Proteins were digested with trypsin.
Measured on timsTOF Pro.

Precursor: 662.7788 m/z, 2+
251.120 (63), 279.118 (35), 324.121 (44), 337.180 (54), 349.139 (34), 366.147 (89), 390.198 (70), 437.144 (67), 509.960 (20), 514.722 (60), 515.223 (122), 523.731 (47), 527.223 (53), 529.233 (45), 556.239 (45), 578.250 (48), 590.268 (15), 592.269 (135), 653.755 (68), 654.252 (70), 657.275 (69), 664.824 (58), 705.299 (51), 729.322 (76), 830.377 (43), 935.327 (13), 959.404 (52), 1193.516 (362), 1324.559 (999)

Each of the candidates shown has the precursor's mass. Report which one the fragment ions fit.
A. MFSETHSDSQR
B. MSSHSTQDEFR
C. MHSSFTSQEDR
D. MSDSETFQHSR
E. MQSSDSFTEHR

Candidate A, MFSETHSDSQR. Matched b and y ions stand at 8 for A, 1 for B, 1 for C, 1 for D and 1 for E.

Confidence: very high, 99%
Peak annotations: y5 (592.269), y6 (729.322), y7 (830.377), y8 (959.404), y9(2+) (523.731), y10 (1193.516), b2 (279.118), b3 (366.147), y9-18(2+) (514.722), y9-17(2+) (515.223), a2 (251.120), parent (1324.559)